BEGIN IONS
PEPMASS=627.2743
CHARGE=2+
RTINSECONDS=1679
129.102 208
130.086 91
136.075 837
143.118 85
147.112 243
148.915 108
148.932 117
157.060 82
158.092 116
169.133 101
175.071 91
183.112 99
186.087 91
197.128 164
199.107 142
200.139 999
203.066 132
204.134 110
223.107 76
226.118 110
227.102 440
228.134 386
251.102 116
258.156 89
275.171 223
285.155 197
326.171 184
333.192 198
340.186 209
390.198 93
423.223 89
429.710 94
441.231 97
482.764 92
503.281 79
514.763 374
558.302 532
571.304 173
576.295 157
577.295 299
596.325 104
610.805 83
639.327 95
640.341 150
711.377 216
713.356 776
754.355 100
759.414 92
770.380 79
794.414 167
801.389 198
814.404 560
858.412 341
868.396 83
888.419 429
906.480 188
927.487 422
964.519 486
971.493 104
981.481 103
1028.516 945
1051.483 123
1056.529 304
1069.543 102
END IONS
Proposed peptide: SDYSNEPQWK, high, 99%
Mods: none | Formula: C55H76N14O20 | Precursor error: -1.6 ppm | Share of listed intensity explained: 21% | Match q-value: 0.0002
Annotation:
- y(1), 147.112
- y(2), 333.192
- y(4), 558.302
- y(6), 801.389
- y(7), 888.419
- y(8), 1051.483
- b(2), 203.066
- y(1)-18, 129.102
- y(1)-17, 130.086
- a(2), 175.071
- imm(Y), 136.075

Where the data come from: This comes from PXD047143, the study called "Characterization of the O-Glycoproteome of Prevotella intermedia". Species sampled: Prevotella intermedia ATCC 25611 = DSM 20706. Experimental condition: strain: ATCC 25611. The sample was digested using trypsin. Note that the instrument was Orbitrap Fusion Lumos.